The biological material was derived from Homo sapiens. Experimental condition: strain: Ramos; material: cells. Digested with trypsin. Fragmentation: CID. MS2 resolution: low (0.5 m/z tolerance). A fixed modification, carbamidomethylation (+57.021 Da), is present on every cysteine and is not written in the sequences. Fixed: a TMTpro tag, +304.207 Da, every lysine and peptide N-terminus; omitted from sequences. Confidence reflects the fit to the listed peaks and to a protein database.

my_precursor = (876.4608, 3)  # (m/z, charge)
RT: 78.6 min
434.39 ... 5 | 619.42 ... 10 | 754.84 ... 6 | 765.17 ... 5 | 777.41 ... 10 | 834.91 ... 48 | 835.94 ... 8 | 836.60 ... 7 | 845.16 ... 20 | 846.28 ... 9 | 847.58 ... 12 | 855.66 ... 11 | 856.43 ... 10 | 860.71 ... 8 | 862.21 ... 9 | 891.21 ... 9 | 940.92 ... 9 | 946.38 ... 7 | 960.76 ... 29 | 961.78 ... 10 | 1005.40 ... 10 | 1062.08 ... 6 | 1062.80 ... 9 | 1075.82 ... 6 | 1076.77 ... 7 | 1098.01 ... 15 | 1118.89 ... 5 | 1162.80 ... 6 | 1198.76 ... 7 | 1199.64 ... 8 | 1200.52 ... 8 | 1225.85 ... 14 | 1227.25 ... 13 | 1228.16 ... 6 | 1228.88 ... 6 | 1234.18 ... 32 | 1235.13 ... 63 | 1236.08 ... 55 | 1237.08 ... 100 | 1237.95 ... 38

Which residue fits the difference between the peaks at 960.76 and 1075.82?
The spacing comes out at 115.06. That corresponds to aspartate (D), residue mass 115.03.

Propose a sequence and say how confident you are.
ETTTGYYKDIVENICGR
Certainty: firm
Lower-ranked matches: -

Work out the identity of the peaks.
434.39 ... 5 b1 | 619.42 ... 10 y5 | 754.84 ... 6 y10²⁺ | 765.17 ... 5 unassigned | 777.41 ... 10 b8²⁺ | 834.91 ... 48 b9²⁺ | 835.94 ... 8 unassigned | 836.60 ... 7 unassigned | 845.16 ... 20 unassigned | 846.28 ... 9 unassigned | 847.58 ... 12 y7 | 855.66 ... 11 unassigned | 856.43 ... 10 unassigned | 860.71 ... 8 unassigned | 862.21 ... 9 unassigned | 891.21 ... 9 b10²⁺ | 940.92 ... 9 b11²⁺ | 946.38 ... 7 y13²⁺ | 960.76 ... 29 y8 | 961.78 ... 10 y8+i | 1005.40 ... 10 b12²⁺ | 1062.08 ... 6 b13²⁺ | 1062.80 ... 9 unassigned | 1075.82 ... 6 y9 | 1076.77 ... 7 unassigned | 1098.01 ... 15 y16²⁺ | 1118.89 ... 5 b14²⁺ | 1162.80 ... 6 unassigned | 1198.76 ... 7 b15²⁺ | 1199.64 ... 8 unassigned | 1200.52 ... 8 unassigned | 1225.85 ... 14 unassigned | 1227.25 ... 13 b16²⁺ | 1228.16 ... 6 unassigned | 1228.88 ... 6 unassigned | 1234.18 ... 32 unassigned | 1235.13 ... 63 unassigned | 1236.08 ... 55 unassigned | 1237.08 ... 100 unassigned | 1237.95 ... 38 unassigned

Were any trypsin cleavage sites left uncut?
1 in total, after K8.

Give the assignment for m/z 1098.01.
The m/z 1098.01 peak is y16²⁺, meaning the last 16 residues (TTTGYYKDIVENICGR), charge 2+.

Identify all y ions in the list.
y5, y7, y8, y9, y10, y13 and y16.